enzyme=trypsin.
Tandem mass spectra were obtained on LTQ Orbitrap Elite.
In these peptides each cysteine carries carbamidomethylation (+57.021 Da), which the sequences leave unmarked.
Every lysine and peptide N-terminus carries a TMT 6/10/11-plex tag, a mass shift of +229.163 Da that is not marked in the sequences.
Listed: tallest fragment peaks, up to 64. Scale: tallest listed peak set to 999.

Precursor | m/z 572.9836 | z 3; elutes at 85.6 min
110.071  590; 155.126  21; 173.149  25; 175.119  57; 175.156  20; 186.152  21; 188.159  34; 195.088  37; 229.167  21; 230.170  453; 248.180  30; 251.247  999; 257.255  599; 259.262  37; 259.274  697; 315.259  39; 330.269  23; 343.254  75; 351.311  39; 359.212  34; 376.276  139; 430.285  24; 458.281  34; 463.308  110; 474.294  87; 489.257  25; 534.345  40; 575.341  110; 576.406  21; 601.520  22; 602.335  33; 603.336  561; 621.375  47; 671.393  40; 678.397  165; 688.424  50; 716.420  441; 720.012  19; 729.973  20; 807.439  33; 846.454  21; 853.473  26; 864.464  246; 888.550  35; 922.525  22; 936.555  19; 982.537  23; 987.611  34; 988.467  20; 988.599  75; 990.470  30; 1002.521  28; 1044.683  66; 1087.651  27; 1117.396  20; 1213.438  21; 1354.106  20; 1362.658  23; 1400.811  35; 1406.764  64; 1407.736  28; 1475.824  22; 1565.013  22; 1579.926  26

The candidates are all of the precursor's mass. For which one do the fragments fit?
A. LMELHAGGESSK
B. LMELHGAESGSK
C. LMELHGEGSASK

It is C, LMELHGEGSASK.

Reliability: 0.99
Matched peaks: 110.071 = immonium H | 195.088 = int HG | 230.170 = cleaved tag | 315.259 = a1+ | 343.254 = b1+ | 376.276 = y1+ | 463.308 = y2+ | 474.294 = b2+ | 534.345 = y3+ | 575.341 = a3+ | 603.336 = b3+ | 621.375 = y4+ | 678.397 = y5+ | 688.424 = a4+ | 716.420 = b4+ | 807.439 = y6+ | 846.454 = y7-H2O+ | 853.473 = b5+ | 864.464 = y7+